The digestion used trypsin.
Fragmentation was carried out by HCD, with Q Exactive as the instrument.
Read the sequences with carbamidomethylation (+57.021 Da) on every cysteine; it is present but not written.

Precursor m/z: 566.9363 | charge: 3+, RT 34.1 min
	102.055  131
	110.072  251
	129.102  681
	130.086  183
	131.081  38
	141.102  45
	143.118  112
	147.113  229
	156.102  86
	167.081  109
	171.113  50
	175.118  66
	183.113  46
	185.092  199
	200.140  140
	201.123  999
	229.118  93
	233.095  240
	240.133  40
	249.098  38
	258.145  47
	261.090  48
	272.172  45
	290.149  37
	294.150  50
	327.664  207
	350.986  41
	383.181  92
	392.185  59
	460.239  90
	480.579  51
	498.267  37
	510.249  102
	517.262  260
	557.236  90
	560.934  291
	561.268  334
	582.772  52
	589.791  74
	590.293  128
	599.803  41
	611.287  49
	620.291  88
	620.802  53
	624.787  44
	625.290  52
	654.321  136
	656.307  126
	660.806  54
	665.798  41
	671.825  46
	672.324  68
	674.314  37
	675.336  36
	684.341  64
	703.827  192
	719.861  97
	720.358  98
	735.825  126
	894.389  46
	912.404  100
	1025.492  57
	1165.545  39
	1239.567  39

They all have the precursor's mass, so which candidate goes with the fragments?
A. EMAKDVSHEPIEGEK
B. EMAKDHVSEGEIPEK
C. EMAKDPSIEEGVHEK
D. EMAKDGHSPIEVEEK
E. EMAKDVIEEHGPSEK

E, sequence EMAKDVIEEHGPSEK. Count the b and y ions that match: 8 for A, 6 for B, 6 for C, 6 for D and 14 for E.

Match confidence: 99%
Identified fragments:
| m/z | ion |
|---|---|
| 129.102 | y1-H2O |
| 561.268 | p-NH3³⁺ |
| 560.934 | p-H2O³⁺ |
| 517.262 | y5 |
| 110.072 | imm(H) |
| 233.095 | a2 |
| 147.113 | y1 |
| 327.664 | y6²⁺ |
| 185.092 | internal PS |
| 130.086 | y1-NH3 |
| 200.140 | internal AK |
| 654.321 | y6 |
| 102.055 | a1 |
| 656.307 | b6-H2O |
| 167.081 | internal PS-H2O |
| 912.404 | y8 |
| 720.358 | y13²⁺ M+1 |
| 719.861 | y13²⁺ |
| 383.181 | y7-H2O²⁺ |
| 460.239 | y4 |
| 557.236 | b5-H2O |
| 620.291 | b11²⁺ |
| 684.341 | y12²⁺ |
| 392.185 | y7²⁺ |
| 1025.492 | y9 |
| 582.772 | b10-H2O²⁺ |
| 611.287 | b11-H2O²⁺ |
| 261.090 | b2 |
| 258.145 | y2-H2O |
| 894.389 | y8-H2O |
| 1239.567 | b11 |
| 674.314 | b6 |
| 675.336 | y12-H2O²⁺ |